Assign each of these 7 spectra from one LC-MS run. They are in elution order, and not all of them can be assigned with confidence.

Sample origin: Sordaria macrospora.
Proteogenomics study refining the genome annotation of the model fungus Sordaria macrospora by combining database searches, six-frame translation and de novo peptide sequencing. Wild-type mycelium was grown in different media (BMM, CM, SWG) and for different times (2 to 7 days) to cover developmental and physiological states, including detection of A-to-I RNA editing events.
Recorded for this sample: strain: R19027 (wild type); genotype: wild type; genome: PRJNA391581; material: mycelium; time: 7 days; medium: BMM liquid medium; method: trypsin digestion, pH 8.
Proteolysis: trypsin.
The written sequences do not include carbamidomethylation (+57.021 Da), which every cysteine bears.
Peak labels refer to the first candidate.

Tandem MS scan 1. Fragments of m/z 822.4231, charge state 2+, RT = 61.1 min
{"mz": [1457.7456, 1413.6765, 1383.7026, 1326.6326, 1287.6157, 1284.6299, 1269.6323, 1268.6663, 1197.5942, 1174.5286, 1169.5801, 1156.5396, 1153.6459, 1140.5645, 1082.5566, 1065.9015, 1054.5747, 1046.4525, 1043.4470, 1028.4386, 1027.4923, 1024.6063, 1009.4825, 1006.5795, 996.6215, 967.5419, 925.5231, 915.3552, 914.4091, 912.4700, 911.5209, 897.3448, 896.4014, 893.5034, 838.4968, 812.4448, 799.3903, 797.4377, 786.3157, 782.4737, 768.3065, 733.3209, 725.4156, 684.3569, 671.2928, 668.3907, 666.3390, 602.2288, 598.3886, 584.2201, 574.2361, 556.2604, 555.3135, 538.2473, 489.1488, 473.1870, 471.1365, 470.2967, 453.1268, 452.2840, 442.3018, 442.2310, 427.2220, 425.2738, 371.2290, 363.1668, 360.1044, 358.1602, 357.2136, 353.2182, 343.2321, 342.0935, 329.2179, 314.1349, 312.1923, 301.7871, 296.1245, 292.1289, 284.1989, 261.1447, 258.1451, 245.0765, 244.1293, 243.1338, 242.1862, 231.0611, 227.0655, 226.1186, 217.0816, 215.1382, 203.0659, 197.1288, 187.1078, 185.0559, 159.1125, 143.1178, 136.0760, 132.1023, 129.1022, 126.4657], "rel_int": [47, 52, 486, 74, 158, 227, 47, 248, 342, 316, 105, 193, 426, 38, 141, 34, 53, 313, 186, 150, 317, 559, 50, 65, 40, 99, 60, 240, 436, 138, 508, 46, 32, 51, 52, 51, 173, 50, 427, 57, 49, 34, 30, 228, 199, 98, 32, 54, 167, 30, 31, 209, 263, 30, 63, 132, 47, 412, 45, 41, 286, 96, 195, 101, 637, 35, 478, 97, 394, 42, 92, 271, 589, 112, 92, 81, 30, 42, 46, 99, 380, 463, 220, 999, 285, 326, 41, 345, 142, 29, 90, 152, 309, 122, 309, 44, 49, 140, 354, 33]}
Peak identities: 132.1023: y1 | 159.1125: a2 | 187.1078: b2 | 203.0659: int DD-CO | 217.0816: int SE | 226.1186: b3-H2O | 227.0655: int ED-H2O | 231.0611: int DD | 242.1862: int LK | 243.1338: y2-H2O | 244.1293: b3 | 245.0765: int ED | 258.1451: int SGL | 261.1447: y2 | 284.1989: int GLL | 296.1245: int PSE-H2O | 314.1349: int PSE | 329.2179: a4 | 342.0935: int EDD-H2O | 357.2136: b4 | 358.1602: y3-H2O | 360.1044: int EDD | 371.2290: int SGLL | 427.2220: int PSEL | 442.2310: int KPSE | 442.3018: a5 | 452.2840: b5-H2O | 470.2967: b5 | 473.1870: y4-H2O | 489.1488: int EDDE | 556.2604: int PSELE | 598.3886: b6 | 602.2288: y5-H2O | 671.2928: int PSELED | 733.3209: y6 | 782.4737: b8 | 893.5034: b9-H2O | 911.5209: b9 | 1024.6063: b10 | 1028.4386: y9-H2O | 1046.4525: y9 | 1153.6459: b11 | 1156.5396: y10-H2O | 1268.6663: b12 | 1269.6323: y11-H2O | 1383.7026: b13 | 1457.7456: y13
Proposed sequence: VSGLLKPSELEDDEL
How sure: secure, 99%
Cleavages seen: 12 of 14; Observed mass: 1642.832 Da

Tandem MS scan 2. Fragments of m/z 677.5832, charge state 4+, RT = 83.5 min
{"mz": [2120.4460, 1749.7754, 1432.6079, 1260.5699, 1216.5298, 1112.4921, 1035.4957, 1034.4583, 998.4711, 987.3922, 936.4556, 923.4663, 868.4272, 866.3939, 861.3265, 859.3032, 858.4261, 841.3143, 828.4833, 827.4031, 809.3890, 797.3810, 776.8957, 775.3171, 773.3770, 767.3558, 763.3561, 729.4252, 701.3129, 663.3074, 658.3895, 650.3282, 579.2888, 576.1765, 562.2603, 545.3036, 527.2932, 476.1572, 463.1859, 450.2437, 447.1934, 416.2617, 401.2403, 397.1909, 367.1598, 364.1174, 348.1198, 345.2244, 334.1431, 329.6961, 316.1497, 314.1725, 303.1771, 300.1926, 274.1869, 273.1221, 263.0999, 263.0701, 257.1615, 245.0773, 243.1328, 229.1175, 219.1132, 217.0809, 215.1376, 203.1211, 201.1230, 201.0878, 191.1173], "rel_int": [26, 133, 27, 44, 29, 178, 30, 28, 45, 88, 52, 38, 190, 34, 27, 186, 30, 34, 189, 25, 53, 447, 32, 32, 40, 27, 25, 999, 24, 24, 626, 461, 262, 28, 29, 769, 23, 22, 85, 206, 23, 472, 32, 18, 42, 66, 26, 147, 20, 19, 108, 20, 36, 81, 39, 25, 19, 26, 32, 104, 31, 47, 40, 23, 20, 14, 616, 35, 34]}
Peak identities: 201.0878: int EA | 201.1230: b2 | 215.1376: int LE-CO | 217.0809: int TD | 243.1328: int LE | 245.0773: int DE | 257.1615: y2-NH3 | 263.0701: int M(ox)D | 274.1869: y2 | 300.1926: b3 | 314.1725: int ALE | 329.6961: y6(2+) | 345.2244: y3 | 348.1198: int TDM | 364.1174: int TM(ox)D | 401.2403: b4 | 416.2617: y4 | 447.1934: int TDMV | 463.1859: int VTM(ox)D | 527.2932: y5-H2O | 545.3036: y5 | 658.3895: y6 | 663.3074: b6 | 729.4252: y7 | 828.4833: y8
Proposed sequence: SIVTM(ox)DVKPWDDETDMVALEAAVR
How sure: favoured, 70%
Lower-ranked matches: SIVTMDVKPWDDETDM(ox)VALEAAVR - outside chance, 20%
Observed mass: 2706.304 Da

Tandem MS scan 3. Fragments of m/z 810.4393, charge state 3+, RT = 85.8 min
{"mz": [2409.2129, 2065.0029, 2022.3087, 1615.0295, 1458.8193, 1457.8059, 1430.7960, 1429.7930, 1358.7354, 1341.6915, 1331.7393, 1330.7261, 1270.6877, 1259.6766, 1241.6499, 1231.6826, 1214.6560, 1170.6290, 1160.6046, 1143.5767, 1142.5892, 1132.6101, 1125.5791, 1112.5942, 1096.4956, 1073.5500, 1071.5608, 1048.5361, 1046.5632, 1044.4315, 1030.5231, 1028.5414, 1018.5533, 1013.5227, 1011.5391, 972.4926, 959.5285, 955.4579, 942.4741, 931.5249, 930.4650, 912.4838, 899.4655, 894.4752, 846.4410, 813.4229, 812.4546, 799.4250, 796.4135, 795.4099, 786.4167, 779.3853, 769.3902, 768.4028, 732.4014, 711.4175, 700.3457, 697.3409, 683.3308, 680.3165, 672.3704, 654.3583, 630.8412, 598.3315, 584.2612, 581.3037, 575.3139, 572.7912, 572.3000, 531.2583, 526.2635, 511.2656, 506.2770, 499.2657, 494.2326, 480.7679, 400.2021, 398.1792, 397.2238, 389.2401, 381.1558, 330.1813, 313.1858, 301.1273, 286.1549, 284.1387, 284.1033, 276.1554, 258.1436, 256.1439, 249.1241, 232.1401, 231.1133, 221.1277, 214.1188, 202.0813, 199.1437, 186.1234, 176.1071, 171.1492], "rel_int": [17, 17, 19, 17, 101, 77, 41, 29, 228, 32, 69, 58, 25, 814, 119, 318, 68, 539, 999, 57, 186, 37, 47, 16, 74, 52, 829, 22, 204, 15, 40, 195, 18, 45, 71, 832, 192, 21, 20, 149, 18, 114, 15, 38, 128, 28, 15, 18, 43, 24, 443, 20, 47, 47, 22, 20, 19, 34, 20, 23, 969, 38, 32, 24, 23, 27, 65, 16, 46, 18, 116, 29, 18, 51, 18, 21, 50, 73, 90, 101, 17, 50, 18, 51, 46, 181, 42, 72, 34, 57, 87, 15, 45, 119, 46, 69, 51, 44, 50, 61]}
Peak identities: 171.1492: int VV-CO | 186.1234: int NV-CO | 199.1437: int VV | 202.0813: int SN | 214.1188: int NV | 221.1277: a2 | 231.1133: b2-H2O | 249.1241: b2 | 256.1439: int PW-CO | 258.1436: y2-H2O | 276.1554: y2 | 284.1387: int PW | 286.1549: int VW | 301.1273: int WN | 313.1858: int NVV | 330.1813: b3-H2O | 389.2401: y3 | 397.2238: int PWI | 398.1792: int WNP | 499.2657: int VVWN | 511.2656: int NPWI | 526.2635: int PWIE | 572.3000: b10-NH3(2+) | 575.3139: y4 | 584.2612: int WNPW | 654.3583: y5-H2O | 672.3704: y5 | 732.4014: b6 | 768.4028: y6-H2O | 769.3902: y6-NH3 | 786.4167: y6 | 846.4410: b7 | 955.4579: y7-NH3 | 959.5285: b8 | 972.4926: y7 | 1028.5414: b9-H2O | 1046.5632: b9 | 1071.5608: y8 | 1132.6101: y19-H2O(2+) | 1142.5892: b10-H2O | 1143.5767: b10-NH3 | 1160.6046: b10 | 1170.6290: y9 | 1231.6826: a11 | 1241.6499: b11-H2O | 1259.6766: b11 | 1358.7354: b12 | 1457.8059: b13 | 1458.8193: b13 13C
Proposed sequence: FTVLRDNLSNVVVWNPWIEK
How sure: secure, 99%
Cleavages seen: 14 of 19; Observed mass: 2428.296 Da

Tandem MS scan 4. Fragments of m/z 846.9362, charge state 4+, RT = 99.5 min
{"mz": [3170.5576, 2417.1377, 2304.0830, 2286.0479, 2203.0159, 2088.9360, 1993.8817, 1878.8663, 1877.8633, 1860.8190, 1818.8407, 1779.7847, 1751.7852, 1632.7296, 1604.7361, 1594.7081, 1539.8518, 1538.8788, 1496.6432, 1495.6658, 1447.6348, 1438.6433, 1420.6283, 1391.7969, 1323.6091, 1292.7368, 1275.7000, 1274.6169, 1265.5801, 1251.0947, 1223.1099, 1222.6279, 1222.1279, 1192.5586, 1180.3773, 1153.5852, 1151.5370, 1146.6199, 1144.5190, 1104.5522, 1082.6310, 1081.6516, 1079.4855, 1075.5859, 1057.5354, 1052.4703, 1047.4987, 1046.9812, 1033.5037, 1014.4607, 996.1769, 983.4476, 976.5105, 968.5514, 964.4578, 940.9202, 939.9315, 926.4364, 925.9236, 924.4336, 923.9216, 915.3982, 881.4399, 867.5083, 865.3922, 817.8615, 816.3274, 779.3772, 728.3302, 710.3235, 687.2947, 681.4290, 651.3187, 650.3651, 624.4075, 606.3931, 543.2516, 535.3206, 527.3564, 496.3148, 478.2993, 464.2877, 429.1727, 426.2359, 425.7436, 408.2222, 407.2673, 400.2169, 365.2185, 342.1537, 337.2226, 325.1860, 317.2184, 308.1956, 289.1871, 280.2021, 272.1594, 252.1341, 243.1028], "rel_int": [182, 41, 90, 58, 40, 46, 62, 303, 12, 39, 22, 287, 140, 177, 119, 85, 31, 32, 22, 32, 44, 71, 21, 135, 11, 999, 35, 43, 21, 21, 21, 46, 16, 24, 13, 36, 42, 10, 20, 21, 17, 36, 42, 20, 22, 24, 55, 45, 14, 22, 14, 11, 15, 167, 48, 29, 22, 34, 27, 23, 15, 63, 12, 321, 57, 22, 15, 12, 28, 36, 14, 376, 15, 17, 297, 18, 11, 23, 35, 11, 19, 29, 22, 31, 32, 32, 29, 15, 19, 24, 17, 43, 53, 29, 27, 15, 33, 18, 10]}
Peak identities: 252.1341: int GPP | 272.1594: b3 | 308.1956: int PPI | 317.2184: y3 | 325.1860: int PNL | 342.1537: int GHF | 365.2185: int GPPI | 400.2169: b4 | 407.2673: int PPIV | 425.7436: y8-NH3(2+) | 426.2359: int PNLT | 478.2993: int PPIVA | 527.3564: y5 | 624.4075: y6 | 681.4290: y7 | 867.5083: y8 | 923.9216: b17(2+) | 968.5514: y9 | 1046.9812: b19(2+) | 1057.5354: y29(3+) | 1081.6516: y10 | 1153.5852: y21(2+) | 1222.1279: y22(2+) | 1222.6279: y22(2+) 13C | 1251.0947: b23-NH3(2+) | 1275.7000: y12-NH3 | 1292.7368: y12 | 1391.7969: y13 | 1538.8788: y14 | 2286.0479: b21-H2O | 2304.0830: b21 | 2417.1377: b22 | 3170.5576: y29
Proposed sequence: TIGQGADWLHVDIMDGHFVPNLTWGPPIVAK
How sure: secure, 99%
Cleavages seen: 15 of 30; Observed mass: 3383.716 Da

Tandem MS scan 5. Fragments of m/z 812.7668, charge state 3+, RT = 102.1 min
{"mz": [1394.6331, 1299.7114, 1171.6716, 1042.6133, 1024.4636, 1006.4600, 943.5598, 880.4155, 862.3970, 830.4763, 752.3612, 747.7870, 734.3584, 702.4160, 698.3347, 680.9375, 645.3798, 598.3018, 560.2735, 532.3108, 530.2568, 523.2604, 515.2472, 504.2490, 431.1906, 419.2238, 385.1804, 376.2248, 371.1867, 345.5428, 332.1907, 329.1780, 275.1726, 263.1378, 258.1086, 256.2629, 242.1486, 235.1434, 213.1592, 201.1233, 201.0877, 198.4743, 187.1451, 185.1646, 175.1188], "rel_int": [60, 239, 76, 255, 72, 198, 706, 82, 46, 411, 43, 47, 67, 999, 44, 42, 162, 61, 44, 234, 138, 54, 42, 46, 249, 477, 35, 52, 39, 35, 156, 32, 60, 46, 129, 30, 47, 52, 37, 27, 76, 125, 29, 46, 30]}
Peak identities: 185.1646: int VL-CO | 201.0877: int AE | 201.1233: y2-NH3 | 213.1592: int VL | 235.1434: a2 | 242.1486: int LQ | 258.1086: int GAE | 263.1378: b2 | 275.1726: y3 | 332.1907: y4 | 376.2248: b3 | 419.2238: y5 | 523.2604: b4 | 532.3108: y6 | 702.4160: y8 | 734.3584: b7-H2O | 752.3612: b7 | 830.4763: y9 | 862.3970: b9-H2O | 880.4155: b9 | 943.5598: y10 | 1006.4600: b11-H2O | 1024.4636: b11 | 1042.6133: y11 | 1171.6716: y12 | 1299.7114: y14
Proposed sequence: YVLM(ox)TGAGAGSIGAEVLQGLISGGAK
How sure: secure, 99%
Cleavages seen: 16 of 25; Observed mass: 2435.279 Da

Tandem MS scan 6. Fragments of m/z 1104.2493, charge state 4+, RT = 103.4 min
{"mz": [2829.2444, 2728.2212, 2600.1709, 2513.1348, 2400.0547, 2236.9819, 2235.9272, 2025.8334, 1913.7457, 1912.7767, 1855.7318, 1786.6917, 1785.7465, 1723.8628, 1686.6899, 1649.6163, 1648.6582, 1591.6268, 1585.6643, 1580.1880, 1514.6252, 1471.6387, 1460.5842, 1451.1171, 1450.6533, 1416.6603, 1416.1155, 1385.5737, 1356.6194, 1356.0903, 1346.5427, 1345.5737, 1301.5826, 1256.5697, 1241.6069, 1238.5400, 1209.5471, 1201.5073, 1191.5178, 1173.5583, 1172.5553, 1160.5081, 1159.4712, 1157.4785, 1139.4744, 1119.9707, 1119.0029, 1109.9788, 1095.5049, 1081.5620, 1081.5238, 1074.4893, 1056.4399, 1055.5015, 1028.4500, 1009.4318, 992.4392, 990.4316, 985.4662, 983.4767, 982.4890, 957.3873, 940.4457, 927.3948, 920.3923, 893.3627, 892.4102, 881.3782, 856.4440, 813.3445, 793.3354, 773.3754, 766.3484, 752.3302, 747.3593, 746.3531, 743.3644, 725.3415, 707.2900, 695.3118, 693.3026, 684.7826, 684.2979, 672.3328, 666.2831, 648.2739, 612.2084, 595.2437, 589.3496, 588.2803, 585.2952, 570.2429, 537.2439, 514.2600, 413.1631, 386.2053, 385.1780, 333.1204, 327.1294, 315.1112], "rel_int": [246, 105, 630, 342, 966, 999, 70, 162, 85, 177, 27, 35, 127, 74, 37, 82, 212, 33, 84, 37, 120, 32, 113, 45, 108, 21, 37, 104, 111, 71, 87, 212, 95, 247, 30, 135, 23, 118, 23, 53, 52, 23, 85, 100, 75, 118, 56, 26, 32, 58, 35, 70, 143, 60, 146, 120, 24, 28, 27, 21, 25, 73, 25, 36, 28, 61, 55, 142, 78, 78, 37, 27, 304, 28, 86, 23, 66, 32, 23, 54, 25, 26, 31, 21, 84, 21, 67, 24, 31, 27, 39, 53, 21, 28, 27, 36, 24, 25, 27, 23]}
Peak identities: 570.2429: b11-H2O(2+) | 595.2437: b6 | 648.2739: b7-H2O | 666.2831: b7 | 684.2979: b13-H2O(2+) | 684.7826: b13-NH3(2+) | 693.3026: b13(2+) | 695.3118: y6 | 766.3484: y7 | 793.3354: b15(2+) | 813.3445: b8 | 881.3782: y8 | 893.3627: y15(2+) | 927.3948: b9 | 957.3873: y17(2+) | 985.4662: b28(3+) | 1028.4500: y9 | 1056.4399: b10 | 1109.9788: y20-H2O(2+) | 1119.0029: y20(2+) | 1139.4744: b11-H2O | 1157.4785: b11 | 1159.4712: y10 | 1191.5178: y21-H2O(2+) | 1238.5400: b12-H2O | 1256.5697: b12 | 1345.5737: y11 | 1356.0903: y24-NH3(2+) | 1385.5737: b13 | 1450.6533: y26(2+) | 1460.5842: y12 | 1514.6252: b14 | 1585.6643: b15 | 1591.6268: y13 | 1648.6582: y14 | 1785.7465: y15 | 1913.7457: y17 | 2025.8334: b37-NH3(2+) | 2236.9819: y20 | 2400.0547: y21 | 2513.1348: y22 | 2600.1709: y23 | 2728.2212: y24 | 2829.2444: y25
Proposed sequence: GHSPSEAFNETVEEATQSLYPLIGAHGMDWMFDACSTTAR
How sure: probable, 90%
Cleavages seen: 26 of 39; Observed mass: 4412.968 Da

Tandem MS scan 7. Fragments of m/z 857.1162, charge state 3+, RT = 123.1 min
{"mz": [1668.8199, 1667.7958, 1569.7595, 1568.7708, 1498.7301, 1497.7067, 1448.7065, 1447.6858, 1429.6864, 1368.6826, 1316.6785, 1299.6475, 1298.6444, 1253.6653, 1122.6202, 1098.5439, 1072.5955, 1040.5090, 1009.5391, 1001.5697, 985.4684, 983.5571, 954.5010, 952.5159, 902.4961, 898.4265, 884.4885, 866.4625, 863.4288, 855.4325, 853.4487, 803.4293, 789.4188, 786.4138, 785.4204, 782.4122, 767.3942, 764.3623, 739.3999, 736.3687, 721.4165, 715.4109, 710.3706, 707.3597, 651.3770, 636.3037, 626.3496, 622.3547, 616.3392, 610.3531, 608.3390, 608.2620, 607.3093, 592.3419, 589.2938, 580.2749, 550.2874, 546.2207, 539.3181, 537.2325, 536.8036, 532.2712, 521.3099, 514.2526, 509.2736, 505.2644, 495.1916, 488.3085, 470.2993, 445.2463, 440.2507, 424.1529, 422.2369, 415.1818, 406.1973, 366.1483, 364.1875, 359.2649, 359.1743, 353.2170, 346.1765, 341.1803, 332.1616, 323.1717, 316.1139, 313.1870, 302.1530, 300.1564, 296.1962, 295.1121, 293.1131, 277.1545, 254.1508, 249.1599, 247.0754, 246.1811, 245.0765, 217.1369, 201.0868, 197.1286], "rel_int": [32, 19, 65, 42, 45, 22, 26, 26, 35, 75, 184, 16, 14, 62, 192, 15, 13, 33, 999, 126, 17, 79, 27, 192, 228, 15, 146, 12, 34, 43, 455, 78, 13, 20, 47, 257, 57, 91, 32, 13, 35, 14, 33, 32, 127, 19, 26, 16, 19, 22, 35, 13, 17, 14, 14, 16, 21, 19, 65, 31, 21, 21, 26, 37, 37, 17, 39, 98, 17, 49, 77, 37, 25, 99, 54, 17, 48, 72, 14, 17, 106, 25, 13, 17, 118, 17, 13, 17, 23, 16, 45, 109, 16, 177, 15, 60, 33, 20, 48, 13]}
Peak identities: 197.1286: int PV | 201.0868: int AE | 245.0765: int ED | 246.1811: y2 | 247.0754: int DM | 249.1599: a2 | 254.1508: int GPV | 277.1545: b2 | 293.1131: int YE | 295.1121: int MY | 296.1962: int PVV | 300.1564: int VAE | 302.1530: int MIG | 316.1139: int AED | 341.1803: int VSGP | 346.1765: b3-H2O | 353.2170: int GPVV | 359.1743: int GVAM | 359.2649: y3 | 364.1875: b3 | 366.1483: int AMY | 406.1973: int YEL | 415.1818: int VAED | 424.1529: int MYE | 445.2463: b4-H2O | 470.2993: y4-H2O | 488.3085: y4 | 495.1916: int AMYE | 505.2644: int YELV | 532.2712: b5-H2O | 550.2874: b5 | 589.2938: b6-H2O | 607.3093: b6 | 651.3770: y5 | 782.4122: y6 | 785.4204: b8-H2O | 803.4293: b8 | 853.4487: y7 | 884.4885: b9-H2O | 902.4961: b9 | 952.5159: y8 | 983.5571: b10-H2O | 1001.5697: b10 | 1009.5391: y9 | 1072.5955: b11 | 1122.6202: y10 | 1253.6653: y11 | 1316.6785: b13 | 1368.6826: y12 | 1429.6864: b14-H2O | 1568.7708: y14
Proposed sequence: IYSVSGPVVVAEDMIGVAMYELVK
How sure: secure, 99%
Cleavages seen: 19 of 23; Observed mass: 2568.327 Da